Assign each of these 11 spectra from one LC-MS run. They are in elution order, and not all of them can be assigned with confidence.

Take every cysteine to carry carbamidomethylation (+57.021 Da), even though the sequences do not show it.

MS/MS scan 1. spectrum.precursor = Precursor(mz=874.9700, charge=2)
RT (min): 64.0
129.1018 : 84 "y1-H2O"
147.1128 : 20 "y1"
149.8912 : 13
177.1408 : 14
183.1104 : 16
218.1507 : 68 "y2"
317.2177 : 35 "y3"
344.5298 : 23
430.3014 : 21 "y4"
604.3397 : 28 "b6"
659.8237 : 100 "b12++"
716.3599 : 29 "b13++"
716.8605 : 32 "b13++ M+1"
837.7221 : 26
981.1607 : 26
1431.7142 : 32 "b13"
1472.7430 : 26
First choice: FKGTVAHEGDYLLVAK with an M+1 precursor (0.90)
PTMs: none
Elemental formula: C81H126N20O23
Backbone bonds with an ion: 5 of 15

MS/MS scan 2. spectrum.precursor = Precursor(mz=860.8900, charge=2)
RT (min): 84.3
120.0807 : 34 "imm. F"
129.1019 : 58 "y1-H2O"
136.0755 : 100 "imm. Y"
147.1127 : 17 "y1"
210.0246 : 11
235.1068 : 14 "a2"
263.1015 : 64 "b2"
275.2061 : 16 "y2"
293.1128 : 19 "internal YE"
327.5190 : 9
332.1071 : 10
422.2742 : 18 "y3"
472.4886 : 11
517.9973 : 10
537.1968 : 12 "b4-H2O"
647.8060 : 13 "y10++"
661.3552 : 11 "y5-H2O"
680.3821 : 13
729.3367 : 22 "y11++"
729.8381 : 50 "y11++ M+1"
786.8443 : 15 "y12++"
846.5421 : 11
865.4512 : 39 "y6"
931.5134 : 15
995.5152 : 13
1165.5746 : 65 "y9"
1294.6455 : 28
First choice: FDYEGNEWQEFKK with an M+1 precursor (0.99)
PTMs: none
Elemental formula: C80H106N18O25
Backbone bonds with an ion: 8 of 12

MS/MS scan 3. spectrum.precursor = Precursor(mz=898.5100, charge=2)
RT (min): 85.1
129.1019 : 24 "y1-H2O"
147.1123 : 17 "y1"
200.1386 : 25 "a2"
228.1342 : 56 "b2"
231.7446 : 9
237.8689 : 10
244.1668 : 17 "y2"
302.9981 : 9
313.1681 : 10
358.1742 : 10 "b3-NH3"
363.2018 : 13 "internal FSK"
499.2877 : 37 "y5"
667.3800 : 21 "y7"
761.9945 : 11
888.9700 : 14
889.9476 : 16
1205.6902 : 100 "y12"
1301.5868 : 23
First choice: NIFSKPSILQPAPGTPK with an M+1 precursor (0.90)
PTMs: none
Elemental formula: C83H135N21O23
Backbone bonds with an ion: 6 of 16

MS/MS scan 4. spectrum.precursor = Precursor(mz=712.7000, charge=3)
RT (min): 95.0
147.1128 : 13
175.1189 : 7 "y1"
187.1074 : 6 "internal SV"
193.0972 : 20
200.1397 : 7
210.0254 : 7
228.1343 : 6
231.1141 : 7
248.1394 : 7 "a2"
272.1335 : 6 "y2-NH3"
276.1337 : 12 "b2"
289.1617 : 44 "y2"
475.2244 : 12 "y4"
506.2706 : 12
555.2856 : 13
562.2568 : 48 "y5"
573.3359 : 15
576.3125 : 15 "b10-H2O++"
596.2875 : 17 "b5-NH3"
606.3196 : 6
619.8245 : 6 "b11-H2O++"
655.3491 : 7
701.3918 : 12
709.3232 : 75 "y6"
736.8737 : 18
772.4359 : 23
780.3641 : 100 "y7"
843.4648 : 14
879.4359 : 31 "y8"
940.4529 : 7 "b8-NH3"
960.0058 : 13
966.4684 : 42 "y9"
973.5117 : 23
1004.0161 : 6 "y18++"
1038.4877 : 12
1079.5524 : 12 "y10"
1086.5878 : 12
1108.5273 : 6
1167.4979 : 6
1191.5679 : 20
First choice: QFISHTKDVLSVAFSADNR with an M+1 precursor (0.99)
PTMs: none
Elemental formula: C94H147N27O30
Backbone bonds with an ion: 11 of 18

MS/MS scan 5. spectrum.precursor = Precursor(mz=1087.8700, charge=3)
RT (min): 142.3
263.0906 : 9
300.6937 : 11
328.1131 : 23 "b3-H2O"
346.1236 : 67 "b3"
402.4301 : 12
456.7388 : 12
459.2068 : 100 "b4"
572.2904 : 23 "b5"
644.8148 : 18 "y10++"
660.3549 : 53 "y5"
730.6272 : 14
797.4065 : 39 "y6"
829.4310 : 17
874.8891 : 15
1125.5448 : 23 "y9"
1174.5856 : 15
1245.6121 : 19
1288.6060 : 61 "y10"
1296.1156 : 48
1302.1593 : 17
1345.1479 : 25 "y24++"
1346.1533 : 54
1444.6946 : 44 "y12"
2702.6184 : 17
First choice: DTELIVGGLGKEWTTTDGVYVNDHPMWVK with an M+1 precursor (0.90)
PTMs: none
Elemental formula: C147H222N36O46S
Backbone bonds with an ion: 8 of 28

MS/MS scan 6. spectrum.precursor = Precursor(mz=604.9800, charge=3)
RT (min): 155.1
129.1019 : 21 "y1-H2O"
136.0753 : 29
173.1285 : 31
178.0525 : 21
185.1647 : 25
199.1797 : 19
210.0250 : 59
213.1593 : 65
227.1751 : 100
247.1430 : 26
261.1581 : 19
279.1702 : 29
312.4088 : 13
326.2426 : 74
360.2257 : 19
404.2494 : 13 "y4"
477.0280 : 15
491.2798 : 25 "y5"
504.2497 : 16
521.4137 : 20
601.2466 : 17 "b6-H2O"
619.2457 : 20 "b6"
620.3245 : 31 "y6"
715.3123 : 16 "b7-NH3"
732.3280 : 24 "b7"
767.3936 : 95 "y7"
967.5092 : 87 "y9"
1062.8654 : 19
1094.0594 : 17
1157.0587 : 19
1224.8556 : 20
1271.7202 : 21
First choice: TAACTNILSIFESSGIK with an M+1 precursor (0.90)
PTMs: only the fixed ones
Elemental formula: C78H130N20O27S
Backbone bonds with an ion: 7 of 16

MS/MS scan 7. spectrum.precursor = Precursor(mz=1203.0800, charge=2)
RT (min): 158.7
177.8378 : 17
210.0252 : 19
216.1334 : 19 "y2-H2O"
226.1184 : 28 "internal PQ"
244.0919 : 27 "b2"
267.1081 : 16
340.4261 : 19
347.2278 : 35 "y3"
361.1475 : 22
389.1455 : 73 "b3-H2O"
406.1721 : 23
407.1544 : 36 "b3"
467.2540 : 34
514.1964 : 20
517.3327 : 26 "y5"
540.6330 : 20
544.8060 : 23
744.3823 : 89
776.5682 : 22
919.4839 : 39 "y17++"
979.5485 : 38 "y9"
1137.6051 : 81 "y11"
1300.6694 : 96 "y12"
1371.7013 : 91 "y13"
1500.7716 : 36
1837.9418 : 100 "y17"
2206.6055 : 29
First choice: ENYCPQLQAYSAGYLEGLLSK with an M+1 precursor (0.90)
PTMs: only the fixed ones
Elemental formula: C107H162N26O35S
Backbone bonds with an ion: 9 of 20

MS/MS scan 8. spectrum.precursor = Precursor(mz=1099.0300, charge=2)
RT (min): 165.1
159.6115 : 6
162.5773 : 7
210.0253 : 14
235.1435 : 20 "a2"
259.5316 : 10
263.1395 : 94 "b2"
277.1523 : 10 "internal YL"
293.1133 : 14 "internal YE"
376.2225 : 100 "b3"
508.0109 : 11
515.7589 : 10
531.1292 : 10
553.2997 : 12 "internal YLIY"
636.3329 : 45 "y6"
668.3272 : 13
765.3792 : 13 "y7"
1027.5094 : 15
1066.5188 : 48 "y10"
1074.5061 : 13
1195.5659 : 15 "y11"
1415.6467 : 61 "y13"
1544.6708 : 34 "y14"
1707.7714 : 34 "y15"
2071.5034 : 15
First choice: VYLIYEGYEGMIEGGDFIK with an M+1 precursor (0.99)
PTMs: none
Elemental formula: C103H150N20O31S
Backbone bonds with an ion: 9 of 18

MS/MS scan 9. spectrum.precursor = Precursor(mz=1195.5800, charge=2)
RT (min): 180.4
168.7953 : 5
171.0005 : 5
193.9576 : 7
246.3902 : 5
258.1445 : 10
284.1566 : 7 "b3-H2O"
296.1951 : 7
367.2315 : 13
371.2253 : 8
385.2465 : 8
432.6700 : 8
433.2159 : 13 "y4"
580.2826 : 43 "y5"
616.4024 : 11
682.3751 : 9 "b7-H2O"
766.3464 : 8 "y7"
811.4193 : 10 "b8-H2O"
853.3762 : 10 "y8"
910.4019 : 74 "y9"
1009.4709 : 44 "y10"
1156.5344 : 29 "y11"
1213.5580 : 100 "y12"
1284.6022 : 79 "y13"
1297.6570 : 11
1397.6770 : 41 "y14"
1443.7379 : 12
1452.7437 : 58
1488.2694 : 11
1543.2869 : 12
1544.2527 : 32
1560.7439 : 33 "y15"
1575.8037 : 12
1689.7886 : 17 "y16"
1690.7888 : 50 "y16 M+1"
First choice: LTSLEGVEYLAGFVGSADFSGNR with an M+1 precursor (0.99)
PTMs: none
Elemental formula: C106H161N27O36
Backbone bonds with an ion: 12 of 22

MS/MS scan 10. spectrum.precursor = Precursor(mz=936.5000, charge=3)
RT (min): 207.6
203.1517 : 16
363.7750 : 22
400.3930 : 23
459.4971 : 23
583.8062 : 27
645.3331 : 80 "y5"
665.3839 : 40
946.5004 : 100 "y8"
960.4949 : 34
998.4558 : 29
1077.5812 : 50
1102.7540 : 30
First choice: SKWFELSTDNALLELITTVPIEMR with an M+1 precursor (0.55)

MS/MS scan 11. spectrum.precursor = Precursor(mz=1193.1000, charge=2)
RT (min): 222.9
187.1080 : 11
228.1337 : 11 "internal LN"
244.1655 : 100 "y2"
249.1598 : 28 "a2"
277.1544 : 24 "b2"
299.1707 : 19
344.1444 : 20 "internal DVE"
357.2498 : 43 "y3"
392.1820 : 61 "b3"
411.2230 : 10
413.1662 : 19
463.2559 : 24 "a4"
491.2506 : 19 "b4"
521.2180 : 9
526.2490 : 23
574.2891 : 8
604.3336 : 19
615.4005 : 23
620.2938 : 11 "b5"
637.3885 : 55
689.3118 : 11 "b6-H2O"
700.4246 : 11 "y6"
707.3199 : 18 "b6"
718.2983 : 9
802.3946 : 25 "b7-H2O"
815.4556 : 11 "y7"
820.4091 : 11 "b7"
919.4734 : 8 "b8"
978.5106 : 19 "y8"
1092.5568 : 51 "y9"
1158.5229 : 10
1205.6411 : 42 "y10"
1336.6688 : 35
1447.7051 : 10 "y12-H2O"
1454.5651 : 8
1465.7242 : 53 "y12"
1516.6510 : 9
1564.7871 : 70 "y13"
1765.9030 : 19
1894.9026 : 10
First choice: YIDVESLVEMLNYDETLLPK with an M+1 precursor (0.99)
PTMs: none
Elemental formula: C108H170N22O36S
Backbone bonds with an ion: 14 of 19

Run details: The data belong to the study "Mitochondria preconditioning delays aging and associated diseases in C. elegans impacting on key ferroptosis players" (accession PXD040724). This sample is of Caenorhabditis elegans origin. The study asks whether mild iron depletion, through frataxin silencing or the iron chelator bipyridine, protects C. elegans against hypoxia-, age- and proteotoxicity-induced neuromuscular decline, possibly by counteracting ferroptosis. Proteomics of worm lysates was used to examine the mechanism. Recorded for this sample: material: whole worms; extract: tryptic digest of worm lysate. Peptides were generated by digestion with trypsin. Mass spectrometer used: Q Exactive.